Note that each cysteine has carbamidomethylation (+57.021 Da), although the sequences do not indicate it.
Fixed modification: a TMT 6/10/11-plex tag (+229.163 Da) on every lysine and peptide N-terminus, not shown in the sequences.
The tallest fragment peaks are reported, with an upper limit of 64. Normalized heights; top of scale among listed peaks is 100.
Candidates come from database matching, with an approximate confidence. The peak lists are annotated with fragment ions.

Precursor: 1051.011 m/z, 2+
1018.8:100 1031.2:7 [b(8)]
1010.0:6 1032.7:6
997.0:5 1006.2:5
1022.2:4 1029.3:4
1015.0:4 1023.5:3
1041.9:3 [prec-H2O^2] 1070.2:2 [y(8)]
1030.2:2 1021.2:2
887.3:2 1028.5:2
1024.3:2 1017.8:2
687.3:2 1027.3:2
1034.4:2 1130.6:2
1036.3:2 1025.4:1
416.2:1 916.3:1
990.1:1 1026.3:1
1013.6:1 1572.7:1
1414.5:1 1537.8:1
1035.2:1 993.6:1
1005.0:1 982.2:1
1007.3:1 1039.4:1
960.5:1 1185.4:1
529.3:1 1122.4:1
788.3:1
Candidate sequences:
  GEISATQDVM(ox)MEEIFR (prob. 0.45)
  GEISATQDVMM(ox)EEIFR (prob. 0.45)
Same sequence; the site is what is uncertain.
From protein: Bleomycin hydrolase (BLMH, Q13867)
Location: 203-218
Protein's organism: Homo sapiens
Measured neutral mass: 2100.007 Da

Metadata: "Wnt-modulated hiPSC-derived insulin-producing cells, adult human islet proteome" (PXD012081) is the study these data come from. The sample was obtained from Homo sapiens. Sample conditions: run type: fraction series; material: hiPSC-derived pancreatic endocrine cells and adult pancreatic islets (mixed in TMT pool); extract: basic pH reversed-phase peptide fraction. Enzyme: trypsin. How were the spectra acquired? On Orbitrap Fusion, using CID. Low-resolution MS/MS; allow 0.5 m/z on fragment masses.